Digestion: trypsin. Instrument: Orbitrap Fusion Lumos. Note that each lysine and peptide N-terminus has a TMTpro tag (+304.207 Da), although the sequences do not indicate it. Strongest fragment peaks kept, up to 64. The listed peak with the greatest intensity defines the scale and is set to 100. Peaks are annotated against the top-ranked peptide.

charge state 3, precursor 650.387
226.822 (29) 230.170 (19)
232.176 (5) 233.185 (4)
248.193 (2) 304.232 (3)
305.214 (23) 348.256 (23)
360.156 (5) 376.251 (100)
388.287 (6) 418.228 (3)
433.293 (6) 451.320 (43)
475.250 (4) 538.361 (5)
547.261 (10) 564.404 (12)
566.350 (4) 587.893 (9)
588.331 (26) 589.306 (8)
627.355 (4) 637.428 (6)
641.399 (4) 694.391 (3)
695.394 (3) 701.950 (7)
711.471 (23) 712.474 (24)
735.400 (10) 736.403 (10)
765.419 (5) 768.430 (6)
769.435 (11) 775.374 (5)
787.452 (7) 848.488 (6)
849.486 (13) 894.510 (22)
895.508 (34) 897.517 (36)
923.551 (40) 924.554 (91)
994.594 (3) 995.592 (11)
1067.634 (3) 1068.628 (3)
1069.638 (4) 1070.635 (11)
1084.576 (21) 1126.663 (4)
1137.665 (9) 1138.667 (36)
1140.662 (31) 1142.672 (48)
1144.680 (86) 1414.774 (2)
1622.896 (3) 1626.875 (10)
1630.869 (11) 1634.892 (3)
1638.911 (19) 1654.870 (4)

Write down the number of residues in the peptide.
Residue count: 12.

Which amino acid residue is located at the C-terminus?
R = arginine.

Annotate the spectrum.
305.214	intact tag
348.256	a1+
376.251	b1+
433.293	b3++
538.361	b5++
547.261	y4+
587.893	b6++
637.428	b7++
701.950	b8++
775.374	y6+
787.452	y11++
1084.576	y9+

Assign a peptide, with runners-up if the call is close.
AGKPLVVEAWDR, near certain